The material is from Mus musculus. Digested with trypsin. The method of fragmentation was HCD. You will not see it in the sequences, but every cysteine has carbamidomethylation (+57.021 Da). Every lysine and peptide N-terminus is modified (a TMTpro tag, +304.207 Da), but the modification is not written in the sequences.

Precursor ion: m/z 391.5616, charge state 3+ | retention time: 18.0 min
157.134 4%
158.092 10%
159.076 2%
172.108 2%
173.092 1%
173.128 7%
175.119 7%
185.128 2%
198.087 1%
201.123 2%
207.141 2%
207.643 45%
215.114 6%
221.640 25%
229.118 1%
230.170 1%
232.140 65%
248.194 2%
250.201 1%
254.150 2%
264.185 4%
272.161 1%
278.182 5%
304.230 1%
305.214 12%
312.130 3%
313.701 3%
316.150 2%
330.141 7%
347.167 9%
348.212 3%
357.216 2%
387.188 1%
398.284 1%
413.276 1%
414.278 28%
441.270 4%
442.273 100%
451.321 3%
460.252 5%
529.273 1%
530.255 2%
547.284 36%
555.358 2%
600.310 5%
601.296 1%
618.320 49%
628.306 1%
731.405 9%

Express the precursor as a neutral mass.
1171.663 Da; that is (m/z − 1.00728) times 3.

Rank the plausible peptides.
HIASIDGR 0.99

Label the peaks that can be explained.
442.273 b1; 232.140 y2; 618.320 y6; 547.284 y5; 414.278 a1; 221.640 b1²⁺; 305.214 cleaved tag; 158.092 y1-NH3; 731.405 y7; 347.167 y3; 173.128 int. SI-CO; 175.119 y1; 330.141 y3-NH3; 215.114 y2-NH3; 600.310 y6-H2O; 460.252 y4; 278.182 b2²⁺; 157.134 int. IA-CO; 313.701 b3²⁺; 348.212 b4-H2O²⁺; 555.358 b2; 201.123 int. SI; 185.128 int. IA; 159.076 int. AS; 254.150 int. IAS-H2O; 316.150 int. SID; 357.216 b4²⁺; 530.255 y5-NH3; 229.118 int. ID; 387.188 int. ASID; 529.273 y5-H2O; 272.161 int. IAS; 601.296 y6-NH3

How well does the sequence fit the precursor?
Calc. m/z 391.5617, error -0.4 ppm.

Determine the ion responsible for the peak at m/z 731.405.
m/z 731.405 is y7: the last 7 residues (IASIDGR), charge 1+.

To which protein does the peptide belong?
Mitochondrial carrier homolog 2 (Mtch2, Q791V5), residues 60 to 67.